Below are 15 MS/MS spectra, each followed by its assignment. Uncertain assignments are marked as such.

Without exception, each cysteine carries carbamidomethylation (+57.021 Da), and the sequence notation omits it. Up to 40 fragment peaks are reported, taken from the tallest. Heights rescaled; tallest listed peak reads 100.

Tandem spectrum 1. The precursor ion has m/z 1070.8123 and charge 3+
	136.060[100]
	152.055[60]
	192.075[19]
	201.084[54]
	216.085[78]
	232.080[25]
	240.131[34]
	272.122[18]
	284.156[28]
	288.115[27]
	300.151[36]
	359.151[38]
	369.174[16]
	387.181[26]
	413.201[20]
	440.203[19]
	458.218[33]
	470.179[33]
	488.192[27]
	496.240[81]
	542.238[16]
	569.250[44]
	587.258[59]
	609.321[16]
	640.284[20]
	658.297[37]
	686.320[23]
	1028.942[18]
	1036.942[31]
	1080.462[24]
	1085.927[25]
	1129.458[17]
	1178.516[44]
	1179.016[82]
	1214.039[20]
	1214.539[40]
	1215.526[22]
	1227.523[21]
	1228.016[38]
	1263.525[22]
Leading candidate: unknown

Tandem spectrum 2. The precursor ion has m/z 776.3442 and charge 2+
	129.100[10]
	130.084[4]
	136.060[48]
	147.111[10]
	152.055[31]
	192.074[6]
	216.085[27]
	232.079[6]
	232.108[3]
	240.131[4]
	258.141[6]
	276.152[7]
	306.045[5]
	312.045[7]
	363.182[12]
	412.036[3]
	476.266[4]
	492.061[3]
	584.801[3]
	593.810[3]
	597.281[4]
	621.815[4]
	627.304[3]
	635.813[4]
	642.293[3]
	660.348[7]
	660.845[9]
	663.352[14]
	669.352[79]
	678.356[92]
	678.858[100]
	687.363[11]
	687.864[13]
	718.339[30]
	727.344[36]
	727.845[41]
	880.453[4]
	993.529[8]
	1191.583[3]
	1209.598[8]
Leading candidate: unassigned

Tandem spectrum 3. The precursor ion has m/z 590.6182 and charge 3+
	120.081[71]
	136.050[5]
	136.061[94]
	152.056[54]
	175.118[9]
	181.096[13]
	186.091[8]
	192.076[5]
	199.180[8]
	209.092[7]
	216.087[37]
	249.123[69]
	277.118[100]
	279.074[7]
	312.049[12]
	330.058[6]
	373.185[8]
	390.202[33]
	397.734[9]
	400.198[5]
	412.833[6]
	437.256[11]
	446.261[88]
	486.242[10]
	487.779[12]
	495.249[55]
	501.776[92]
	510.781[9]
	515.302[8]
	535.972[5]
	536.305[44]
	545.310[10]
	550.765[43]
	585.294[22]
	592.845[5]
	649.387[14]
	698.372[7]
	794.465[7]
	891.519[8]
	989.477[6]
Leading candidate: none found

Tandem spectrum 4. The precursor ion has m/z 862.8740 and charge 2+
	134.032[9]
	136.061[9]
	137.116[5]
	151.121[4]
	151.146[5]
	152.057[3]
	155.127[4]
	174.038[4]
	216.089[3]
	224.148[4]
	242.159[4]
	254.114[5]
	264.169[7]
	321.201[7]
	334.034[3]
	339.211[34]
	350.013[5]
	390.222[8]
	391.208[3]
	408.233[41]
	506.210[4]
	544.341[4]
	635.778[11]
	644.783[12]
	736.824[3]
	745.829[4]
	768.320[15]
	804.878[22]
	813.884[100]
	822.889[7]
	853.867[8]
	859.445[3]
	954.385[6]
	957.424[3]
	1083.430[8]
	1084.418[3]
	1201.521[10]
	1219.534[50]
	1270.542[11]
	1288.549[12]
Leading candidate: R(+10)PMEEDGEEK(+8)S(ph)PSK(+8)
Posterior probability: 0.99
Modifications: a heavy SILAC label on R1, a heavy SILAC label on K10, phosphorylation on S11 and a heavy SILAC label on K14; Molecular formula: C47[13C]18H108N11[15N]8O30PS; Intensity explained: 73%; Protein: Interleukin enhancer-binding factor 3 (ILF3, Q12906)
Peak identities:
y1-H2O	137.116
y1	155.127
y2-H2O	224.148
y2	242.159
b2	264.169
y3-H2O	321.201
y3	339.211
y4-H3PO4	408.233
y4	506.210
y5-H3PO4	544.341
b11-H3PO4++	644.783
b13-H3PO4++	736.824
b6	768.320
precursor-H3PO4++	813.884
precursor-H2O++	853.867
y8-H3PO4	859.445
b8	954.385
y8	957.424
b9	1083.430
b9 isotope	1084.418
b10	1219.534
b11-H3PO4	1288.549

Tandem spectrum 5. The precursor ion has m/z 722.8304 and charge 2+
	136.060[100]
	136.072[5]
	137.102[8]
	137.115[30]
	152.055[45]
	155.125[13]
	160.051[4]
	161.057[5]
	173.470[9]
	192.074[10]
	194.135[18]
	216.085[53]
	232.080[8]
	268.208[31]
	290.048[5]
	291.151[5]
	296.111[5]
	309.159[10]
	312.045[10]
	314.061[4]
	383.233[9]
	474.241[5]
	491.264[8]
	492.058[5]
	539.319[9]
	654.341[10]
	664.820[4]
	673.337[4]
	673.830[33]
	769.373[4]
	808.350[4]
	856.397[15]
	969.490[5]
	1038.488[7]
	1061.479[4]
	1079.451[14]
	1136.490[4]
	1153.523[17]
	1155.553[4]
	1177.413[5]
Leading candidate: GK(+8)DS(ph)LSDDGVDLK(+8)
Posterior probability: 0.98
Modifications: a heavy SILAC label on K2, phosphorylation on S4 and a heavy SILAC label on K13; Molecular formula: C43[13C]12H94N11[15N]4O27P; Intensity explained: 46%; Protein: Tyrosine-protein kinase Lyn (LYN, P07948)
Peak identities:
y1-H2O	137.115
y1	155.125
b2	194.135
y2	268.208
b3-H2O	291.151
b3	309.159
y3	383.233
b5-H3PO4	491.264
y5	539.319
y6	654.341
precursor-H3PO4++	673.830
y7	769.373
b8-H3PO4	808.350
y8	856.397
y9	969.490
y10-H3PO4	1038.488
b11-H3PO4	1079.451
y10	1136.490
y11-H3PO4	1153.523
b11	1177.413

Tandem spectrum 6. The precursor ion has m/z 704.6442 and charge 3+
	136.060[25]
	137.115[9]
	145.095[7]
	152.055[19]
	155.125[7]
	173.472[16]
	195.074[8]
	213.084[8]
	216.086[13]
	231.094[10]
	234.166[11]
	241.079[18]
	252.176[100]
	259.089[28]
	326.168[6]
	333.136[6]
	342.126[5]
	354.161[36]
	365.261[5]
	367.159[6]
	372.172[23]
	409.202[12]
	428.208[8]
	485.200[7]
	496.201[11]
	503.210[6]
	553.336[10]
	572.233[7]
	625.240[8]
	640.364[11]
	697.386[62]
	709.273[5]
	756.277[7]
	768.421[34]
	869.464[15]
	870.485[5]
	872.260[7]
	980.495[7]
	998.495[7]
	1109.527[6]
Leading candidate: EELMSS(ph)DLEETAGSTSIPK(+8)
Posterior probability: 0.65
Lower-ranked matches: EELMS(ph)SDLEETAGSTSIPK(+8) 0.35
The site of the modification is ambiguous.
Protein: Nucleolar protein 56 (NOP56, O00567)
Peak identities (first sequence):
y1-H2O	137.115
y1	155.125
a2	231.094
y2-H2O	234.166
b2-H2O	241.079
y2	252.176
b2	259.089
int. GSTS	333.136
b3-H2O	354.161
y3	365.261
b3	372.172
b4-H2O	485.200
b4	503.210
y5	553.336
b5-H2O	572.233
y6	640.364
y7	697.386
y8	768.421
y9	869.464
b7	872.260
y10-H2O	980.495

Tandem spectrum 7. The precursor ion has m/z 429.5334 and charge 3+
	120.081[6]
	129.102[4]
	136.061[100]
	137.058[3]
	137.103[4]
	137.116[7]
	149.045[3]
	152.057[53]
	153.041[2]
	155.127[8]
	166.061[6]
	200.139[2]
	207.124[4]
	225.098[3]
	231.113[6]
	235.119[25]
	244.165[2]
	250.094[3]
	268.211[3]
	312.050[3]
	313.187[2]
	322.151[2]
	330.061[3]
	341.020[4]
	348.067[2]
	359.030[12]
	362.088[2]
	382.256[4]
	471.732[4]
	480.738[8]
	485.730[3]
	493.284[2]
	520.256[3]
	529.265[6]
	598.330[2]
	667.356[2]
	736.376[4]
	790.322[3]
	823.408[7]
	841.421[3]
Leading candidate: none found

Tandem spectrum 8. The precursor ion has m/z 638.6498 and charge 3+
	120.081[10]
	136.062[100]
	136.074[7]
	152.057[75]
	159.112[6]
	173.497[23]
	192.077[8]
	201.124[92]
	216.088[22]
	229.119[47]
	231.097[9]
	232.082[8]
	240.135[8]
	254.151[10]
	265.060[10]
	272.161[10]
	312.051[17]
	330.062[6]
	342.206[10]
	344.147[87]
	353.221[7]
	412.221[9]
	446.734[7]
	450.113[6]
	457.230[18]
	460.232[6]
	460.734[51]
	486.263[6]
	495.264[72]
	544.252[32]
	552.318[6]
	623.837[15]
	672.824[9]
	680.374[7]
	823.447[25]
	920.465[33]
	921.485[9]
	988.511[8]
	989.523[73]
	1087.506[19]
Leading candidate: no confident match

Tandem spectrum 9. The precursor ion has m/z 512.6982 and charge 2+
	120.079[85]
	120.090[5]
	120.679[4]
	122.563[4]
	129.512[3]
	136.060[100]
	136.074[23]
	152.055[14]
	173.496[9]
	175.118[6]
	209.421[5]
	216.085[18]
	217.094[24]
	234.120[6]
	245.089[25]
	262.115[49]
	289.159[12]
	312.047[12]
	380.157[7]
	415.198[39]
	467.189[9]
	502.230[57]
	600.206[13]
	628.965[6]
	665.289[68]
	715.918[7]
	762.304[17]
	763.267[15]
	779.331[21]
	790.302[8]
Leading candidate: FNYSGS(ph)GGR
Posterior probability: 0.95
Modifications: phosphorylation on S6; Molecular formula: C40H58N13O17P; Intensity explained: 62%; Protein: Interleukin enhancer-binding factor 3 (ILF3, Q12906)
Peak identities:
imm(F)	120.079
imm(Y)	136.074
y1	175.118
a2	234.120
b2-NH3	245.089
b2	262.115
y3	289.159
y5-H3PO4	415.198
y6-H3PO4	502.230
y6	600.206
y7-H3PO4	665.289
y7	763.267
y8-H3PO4	779.331

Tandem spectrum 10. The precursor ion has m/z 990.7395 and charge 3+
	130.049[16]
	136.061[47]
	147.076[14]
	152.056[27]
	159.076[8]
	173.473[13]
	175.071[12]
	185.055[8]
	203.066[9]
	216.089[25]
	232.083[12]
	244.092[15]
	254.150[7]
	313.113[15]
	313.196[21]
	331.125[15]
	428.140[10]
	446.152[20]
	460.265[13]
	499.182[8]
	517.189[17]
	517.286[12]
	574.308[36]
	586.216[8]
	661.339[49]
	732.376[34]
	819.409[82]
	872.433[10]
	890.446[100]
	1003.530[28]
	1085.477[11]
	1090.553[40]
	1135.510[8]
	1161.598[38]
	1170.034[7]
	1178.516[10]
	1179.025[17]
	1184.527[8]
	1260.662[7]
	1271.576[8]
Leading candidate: DSQDASAEQS(ph)DHDDEVASLASASGGFGTK(+8)
Posterior probability: 0.80
Lower-ranked matches: DSQDAS(ph)AEQSDHDDEVASLASASGGFGTK(+8) 0.20
The site of the modification is ambiguous.
Protein: Enhancer of mRNA-decapping protein 4 (EDC4, Q6P2E9)
Peak identities (first sequence):
int. AS	159.076
a2	175.071
b2-H2O	185.055
b2	203.066
int. QD	244.092
b3-H2O	313.113
y3	313.196
b3	331.125
b4-H2O	428.140
b4	446.152
y4	460.265
b5-H2O	499.182
b5	517.189
y5	517.286
y6	574.308
b6-H2O	586.216
y7	661.339
y8	732.376
y9	819.409
y10-H2O	872.433
y10	890.446
y11	1003.530
y12	1090.553
y13	1161.598
y14	1260.662

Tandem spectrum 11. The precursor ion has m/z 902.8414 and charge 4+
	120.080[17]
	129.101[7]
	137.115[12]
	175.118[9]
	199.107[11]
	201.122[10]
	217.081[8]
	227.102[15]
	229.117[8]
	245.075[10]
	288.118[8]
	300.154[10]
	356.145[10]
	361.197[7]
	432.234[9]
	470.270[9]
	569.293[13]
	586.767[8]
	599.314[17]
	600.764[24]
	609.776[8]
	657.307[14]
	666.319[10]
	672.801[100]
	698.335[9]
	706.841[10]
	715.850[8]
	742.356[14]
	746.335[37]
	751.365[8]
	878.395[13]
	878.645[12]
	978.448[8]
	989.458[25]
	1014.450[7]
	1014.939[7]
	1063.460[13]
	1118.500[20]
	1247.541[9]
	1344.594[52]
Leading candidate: no peptide assigned

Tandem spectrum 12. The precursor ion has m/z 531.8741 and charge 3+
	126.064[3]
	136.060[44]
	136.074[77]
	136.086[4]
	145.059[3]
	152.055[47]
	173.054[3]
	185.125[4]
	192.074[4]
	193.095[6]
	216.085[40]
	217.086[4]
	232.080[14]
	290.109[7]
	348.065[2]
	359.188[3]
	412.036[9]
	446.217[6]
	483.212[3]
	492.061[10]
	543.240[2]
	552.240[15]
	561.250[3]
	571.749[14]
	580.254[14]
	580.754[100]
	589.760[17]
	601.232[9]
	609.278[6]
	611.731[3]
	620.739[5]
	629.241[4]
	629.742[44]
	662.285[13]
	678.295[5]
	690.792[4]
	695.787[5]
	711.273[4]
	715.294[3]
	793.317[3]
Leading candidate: DGYGGSR(+10)DS(ph)YSSSR(+10)
Posterior probability: 0.85
Lower-ranked matches: DGYGGS(ph)R(+10)DSYSSSR(+10) 0.10
The site of the modification is ambiguous.
Modifications: a heavy SILAC label on R7, phosphorylation on S9 and a heavy SILAC label on R14; Molecular formula: C47[13C]12H89N12[15N]8O29P; Intensity explained: 54%
Peak identities (first sequence):
imm(Y)	136.074
a2	145.059
b2	173.054
y1	185.125
y3	359.188
y4	446.217
y10-H3PO4++	552.240
y11-H3PO4++	580.754
y10++	601.232
y5	609.278
y11-H2O++	620.739
y11++	629.742
y12-H3PO4++	662.285
y6-H3PO4	678.295
y13-H3PO4++	690.792
y12++	711.273
y7-H3PO4	793.317

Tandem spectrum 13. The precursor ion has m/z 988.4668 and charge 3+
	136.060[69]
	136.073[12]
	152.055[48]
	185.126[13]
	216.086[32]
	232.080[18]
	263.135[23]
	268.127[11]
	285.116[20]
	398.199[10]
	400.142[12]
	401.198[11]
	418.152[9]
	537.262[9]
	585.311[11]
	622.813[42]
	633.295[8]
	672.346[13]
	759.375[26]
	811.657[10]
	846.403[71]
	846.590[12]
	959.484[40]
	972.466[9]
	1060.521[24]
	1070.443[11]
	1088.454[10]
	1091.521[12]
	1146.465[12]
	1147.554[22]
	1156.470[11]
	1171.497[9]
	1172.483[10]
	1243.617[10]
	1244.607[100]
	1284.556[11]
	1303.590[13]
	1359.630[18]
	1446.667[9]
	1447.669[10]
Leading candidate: SQS(ph)LPHSATVTLGGTSDPSTLSSSALSER(+10)
Posterior probability: 0.60
Lower-ranked matches: SQSLPHS(ph)ATVTLGGTSDPSTLSSSALSER(+10) 0.30; S(ph)QSLPHSATVTLGGTSDPSTLSSSALSER(+10) 0.05
The site of the modification is ambiguous.
Protein: TBC1 domain family member 22A (TBC1D22A, Q8WUA7)
Peak identities (first sequence):
y1	185.126
b3-H3PO4	285.116
b4-H3PO4	398.199
b7-H2O++	400.142
y3	401.198
y5	585.311
y12++	622.813
y6	672.346
y7	759.375
y8	846.403
y9	959.484
y10	1060.521
b10-H2O	1070.443
b10	1088.454
b11-H3PO4	1091.521
y11	1147.554
b11-H2O	1171.497
b11-NH3	1172.483
y12	1244.607
b12-H2O	1284.556
b13	1359.630
y14	1446.667
y14 isotope	1447.669

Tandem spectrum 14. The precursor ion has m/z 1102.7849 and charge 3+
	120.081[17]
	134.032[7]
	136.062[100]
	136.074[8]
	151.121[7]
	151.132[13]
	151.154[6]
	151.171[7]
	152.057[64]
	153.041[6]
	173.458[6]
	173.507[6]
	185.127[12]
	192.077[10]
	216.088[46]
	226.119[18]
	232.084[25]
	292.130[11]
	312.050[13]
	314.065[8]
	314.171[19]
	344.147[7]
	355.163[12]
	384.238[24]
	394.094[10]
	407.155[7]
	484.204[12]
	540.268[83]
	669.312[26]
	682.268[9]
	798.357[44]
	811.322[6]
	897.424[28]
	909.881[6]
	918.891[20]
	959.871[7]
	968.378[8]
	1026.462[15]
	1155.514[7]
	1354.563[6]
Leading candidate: unidentified

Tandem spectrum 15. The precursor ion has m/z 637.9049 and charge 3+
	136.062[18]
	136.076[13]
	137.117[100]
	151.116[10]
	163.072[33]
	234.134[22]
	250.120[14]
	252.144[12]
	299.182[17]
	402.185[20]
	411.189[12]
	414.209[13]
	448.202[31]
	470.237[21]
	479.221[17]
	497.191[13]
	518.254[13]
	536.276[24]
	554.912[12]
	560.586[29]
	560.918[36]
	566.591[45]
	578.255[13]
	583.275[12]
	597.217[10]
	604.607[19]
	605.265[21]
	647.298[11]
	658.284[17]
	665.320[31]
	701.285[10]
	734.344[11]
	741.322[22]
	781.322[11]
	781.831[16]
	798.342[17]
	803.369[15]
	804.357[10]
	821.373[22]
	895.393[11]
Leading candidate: K(+8)FDHESS(ph)PGT(ph)DEDK(+8)SG
Posterior probability: 0.60
Lower-ranked matches: K(+8)FDHES(ph)SPGT(ph)DEDK(+8)SG 0.35
The site of the modification is ambiguous.
Protein: Peptidyl-prolyl cis-trans isomerase G (PPIG, Q13427)
Peak identities (first sequence):
y2	163.072
y3	299.182
b7-H3PO4++	411.189
y4	414.209
y9-H3PO4++	448.202
y9++	497.191
b4	536.276
y6	658.284
b5	665.320
b6-H2O	734.344
y7-H3PO4	741.322
y8-H3PO4	798.342
b7-H3PO4	821.373
y9-H3PO4	895.393

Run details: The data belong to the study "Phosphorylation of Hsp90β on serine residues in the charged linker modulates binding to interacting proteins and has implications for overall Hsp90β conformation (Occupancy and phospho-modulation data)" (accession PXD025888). Origin (species): Homo sapiens. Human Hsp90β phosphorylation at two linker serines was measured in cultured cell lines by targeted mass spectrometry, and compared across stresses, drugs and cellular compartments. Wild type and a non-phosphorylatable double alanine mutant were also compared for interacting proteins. The instrument was Orbitrap Fusion.